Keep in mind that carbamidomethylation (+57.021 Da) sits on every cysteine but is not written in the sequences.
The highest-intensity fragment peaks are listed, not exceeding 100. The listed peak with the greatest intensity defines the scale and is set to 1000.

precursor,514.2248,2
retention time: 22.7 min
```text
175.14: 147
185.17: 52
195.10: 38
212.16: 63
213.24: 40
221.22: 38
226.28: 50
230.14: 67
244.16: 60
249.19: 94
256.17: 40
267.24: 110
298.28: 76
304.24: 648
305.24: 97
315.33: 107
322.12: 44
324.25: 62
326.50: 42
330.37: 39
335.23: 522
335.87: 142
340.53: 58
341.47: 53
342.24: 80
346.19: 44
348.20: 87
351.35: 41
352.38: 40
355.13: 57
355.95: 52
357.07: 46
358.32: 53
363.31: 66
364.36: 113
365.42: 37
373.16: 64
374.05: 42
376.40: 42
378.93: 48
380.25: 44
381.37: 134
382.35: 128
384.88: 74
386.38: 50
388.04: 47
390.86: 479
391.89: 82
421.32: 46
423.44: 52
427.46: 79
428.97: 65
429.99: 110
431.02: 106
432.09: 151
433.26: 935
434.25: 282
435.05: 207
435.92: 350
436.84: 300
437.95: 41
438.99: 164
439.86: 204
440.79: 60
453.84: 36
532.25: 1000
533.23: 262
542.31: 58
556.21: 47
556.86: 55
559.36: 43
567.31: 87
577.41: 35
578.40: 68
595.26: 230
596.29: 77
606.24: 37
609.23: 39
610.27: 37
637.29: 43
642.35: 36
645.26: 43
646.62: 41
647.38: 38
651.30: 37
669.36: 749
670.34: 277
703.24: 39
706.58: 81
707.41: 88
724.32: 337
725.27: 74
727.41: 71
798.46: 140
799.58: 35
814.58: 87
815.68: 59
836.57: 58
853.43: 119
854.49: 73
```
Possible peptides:
  DNEHVEER: near certain
Modifications: none | Elemental formula: C40H62N14O18 | Calculated mass: 1026.4367 Da | Mass error: -1.6 ppm | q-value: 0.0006 | Protein match: Large ribosomal subunit assembly factor BipA (bipA, A0A150WCS3)
Assigned peaks: y1+ = 175.14, b2-H2O+ = 212.16, b2+ = 230.14, y2+ = 304.24, y5++ = 335.23, y6-H2O++ = 390.86, y3+ = 433.26, y3+ M+1 = 434.25, y4+ = 532.25, y4+ M+1 = 533.23, a5+ = 567.31, b5+ = 595.26, b5+ M+1 = 596.29, y5-H2O+ = 651.30, y5+ = 669.36, y5+ M+1 = 670.34, b6+ = 724.32, b6+ M+1 = 725.27, y6+ = 798.46, y6+ M+1 = 799.58, b7+ = 853.43, b7+ M+1 = 854.49

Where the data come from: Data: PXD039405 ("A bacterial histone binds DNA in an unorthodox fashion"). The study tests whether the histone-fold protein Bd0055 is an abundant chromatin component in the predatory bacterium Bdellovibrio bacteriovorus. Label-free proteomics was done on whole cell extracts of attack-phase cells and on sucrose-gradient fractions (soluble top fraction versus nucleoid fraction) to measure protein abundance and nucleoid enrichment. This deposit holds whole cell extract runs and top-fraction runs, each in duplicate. Recorded for this sample: organism: Bdellovibrio bacteriovorus; material: cells; extract: sucrose gradient top fraction (soluble cytosolic proteins); method: LTQ Orbitrap Velos, CID, 120 min stepped gradient. The protein sample was treated with trypsin for digestion. Ions fragmented via CID. Fragments were measured at unit resolution, so match them within 0.5 m/z.